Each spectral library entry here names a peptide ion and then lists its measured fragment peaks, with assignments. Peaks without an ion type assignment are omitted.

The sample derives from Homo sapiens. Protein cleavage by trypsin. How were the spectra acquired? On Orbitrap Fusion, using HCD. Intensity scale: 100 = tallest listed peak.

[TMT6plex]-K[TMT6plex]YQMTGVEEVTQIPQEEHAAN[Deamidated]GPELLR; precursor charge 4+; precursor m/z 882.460
[136.075, 50] imm Y
[175.119, 26] y1
[226.118, 25] int PQ
[230.114, 12] int TQ
[230.170, 54] tag ion
[241.081, 17] int EE-H2O
[259.091, 14] int EE
[355.161, 15] int PQE
[484.203, 12] int PQEE
[505.299, 10] b4^2
[584.332, 21] b6^2
[633.868, 30] b7^2
[684.401, 100] y6
[692.299, 8] int PQEEHA
[698.390, 51] b8^2
[762.910, 97] b9^2
[781.389, 19] y14^2
[799.421, 21] y7
[812.443, 39] b10^2
[853.960, 30] b11-H2O^2
[862.961, 28] b11^2
[870.467, 25] y8
[917.992, 11] b12-H2O^2
[926.999, 18] b12^2
[941.505, 26] y9
[1078.573, 14] y10
[1207.589, 9] y11
[1561.759, 31] y14
Confidence in the match: high

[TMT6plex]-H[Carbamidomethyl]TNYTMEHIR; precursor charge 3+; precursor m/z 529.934
[136.075, 32] imm Y
[158.092, 11] y1-NH3
[175.118, 59] y1
[212.628, 100] b1^2
[230.170, 62] tag ion
[254.147, 14] b2-H2O^2
[263.152, 13] b2^2
[288.200, 7] y2
[311.168, 10] b3-H2O^2
[311.664, 8] b3-NH3^2
[320.174, 31] b3^2
[398.145, 9] int MEH
[425.258, 18] y3
[554.304, 15] y4
[639.337, 13] b3
[685.346, 24] y5
[786.399, 29] y6
Confidence in the match: fairly high

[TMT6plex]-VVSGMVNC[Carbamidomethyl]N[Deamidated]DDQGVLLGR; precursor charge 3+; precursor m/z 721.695
[133.043, 28] imm C(cam)
[158.092, 7] y1-NH3
[175.118, 24] y1
[215.114, 9] y2-NH3
[230.170, 40] tag ion
[232.140, 42] y2
[301.243, 9] a1
[329.238, 23] b1
[345.228, 19] y3
[428.305, 19] b2
[458.308, 38] y4
[515.338, 14] b3
[557.375, 8] y5
[572.359, 80] b4
[614.398, 30] y6
[675.405, 35] a5
[703.399, 100] b5
[725.424, 21] y7-NH3
[742.456, 28] y7
[774.476, 7] a6
[802.468, 36] b6
[857.483, 25] y8
[916.509, 16] b7
[972.508, 14] y9
[1087.533, 30] y10
[1247.571, 10] y11
Confidence in the match: high

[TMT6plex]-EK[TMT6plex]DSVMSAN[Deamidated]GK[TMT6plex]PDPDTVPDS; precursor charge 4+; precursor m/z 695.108
[185.092, 30] int PD-CO
[203.065, 7] y2-H2O
[213.087, 63] int PD
[221.076, 10] y2
[230.170, 37] tag ion
[296.124, 10] int PDT-H2O
[300.119, 13] y3-H2O
[314.135, 4] int PDT
[318.129, 80] y3
[359.212, 4] b1
[415.288, 5] int GK[TMT6plex]
[416.252, 41] b3^2
[425.166, 4] int PDPD
[459.768, 14] b4^2
[509.302, 19] b5^2
[574.823, 17] b6^2
[609.336, 4] b7-H2O^2
[612.675, 34] b11^3
[618.336, 14] b7^2
[627.366, 11] int N[Deamidated]GK[TMT6plex]P
[653.854, 6] b8^2
[683.369, 100] b13^3
[711.370, 18] b9^2
[754.061, 29] b15^3
[787.745, 6] b16^3
[1024.558, 9] b13^2
[1421.742, 6] b9
Confidence in the match: high

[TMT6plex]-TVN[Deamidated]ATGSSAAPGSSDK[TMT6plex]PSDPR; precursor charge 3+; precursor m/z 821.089
[175.118, 17] y1
[230.170, 15] tag ion
[255.144, 6] y2-NH3
[272.171, 100] y2
[331.218, 4] b1
[430.282, 5] b2
[545.313, 18] b3
[616.350, 5] b4
[657.377, 13] int SDK[TMT6plex]P
[717.384, 3] b5
[774.410, 3] b6
[948.469, 4] b8
[1019.515, 8] b9
[1090.558, 7] b10
[1095.550, 15] b19^2
[1533.715, 4] b15
Confidence in the match: high